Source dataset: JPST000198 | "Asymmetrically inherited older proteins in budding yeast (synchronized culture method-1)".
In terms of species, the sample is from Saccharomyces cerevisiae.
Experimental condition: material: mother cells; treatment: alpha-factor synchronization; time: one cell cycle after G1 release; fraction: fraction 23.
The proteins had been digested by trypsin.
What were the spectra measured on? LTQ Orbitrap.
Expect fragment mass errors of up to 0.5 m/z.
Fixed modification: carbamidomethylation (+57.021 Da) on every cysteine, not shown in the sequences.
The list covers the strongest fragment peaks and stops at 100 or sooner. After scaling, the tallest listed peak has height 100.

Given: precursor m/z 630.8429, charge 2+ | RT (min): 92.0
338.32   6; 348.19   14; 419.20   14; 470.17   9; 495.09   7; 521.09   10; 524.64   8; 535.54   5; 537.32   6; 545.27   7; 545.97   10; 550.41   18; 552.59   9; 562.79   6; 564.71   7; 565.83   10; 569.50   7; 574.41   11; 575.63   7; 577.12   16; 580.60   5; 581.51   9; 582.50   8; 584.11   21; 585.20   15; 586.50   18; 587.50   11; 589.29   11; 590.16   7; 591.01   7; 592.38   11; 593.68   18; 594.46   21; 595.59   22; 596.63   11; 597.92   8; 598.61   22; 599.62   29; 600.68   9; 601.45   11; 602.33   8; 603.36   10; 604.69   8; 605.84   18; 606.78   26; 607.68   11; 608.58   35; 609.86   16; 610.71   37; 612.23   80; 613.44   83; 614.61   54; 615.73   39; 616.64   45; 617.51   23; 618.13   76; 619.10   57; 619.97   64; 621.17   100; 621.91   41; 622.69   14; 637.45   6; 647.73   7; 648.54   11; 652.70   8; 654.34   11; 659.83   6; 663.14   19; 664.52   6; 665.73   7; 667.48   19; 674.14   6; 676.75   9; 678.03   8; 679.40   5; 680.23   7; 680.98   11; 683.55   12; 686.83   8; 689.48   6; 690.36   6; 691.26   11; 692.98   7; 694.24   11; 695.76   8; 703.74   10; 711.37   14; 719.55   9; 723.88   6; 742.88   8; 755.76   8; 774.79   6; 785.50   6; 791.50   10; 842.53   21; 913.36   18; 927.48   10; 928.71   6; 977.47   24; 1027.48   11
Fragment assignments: 348.19 y(3) +NSK, 419.20 y(4) +A, 550.41 y(5) +M, 663.14 y(6) +L, 791.50 y(7) +Q, 977.47 y(8) +W, 545.97 y(9)^2 +I, 470.17 b(4), 711.37 b(6) +QL, 842.53 b(7) +M, 913.36 b(8) +A, 1027.48 b(9) +N, 621.91 parent-18^2
Shortlist:
- GIIWQLMANSK [probable, 90%]
Share of listed intensity explained: 13%
Bonds covered: 8 of 10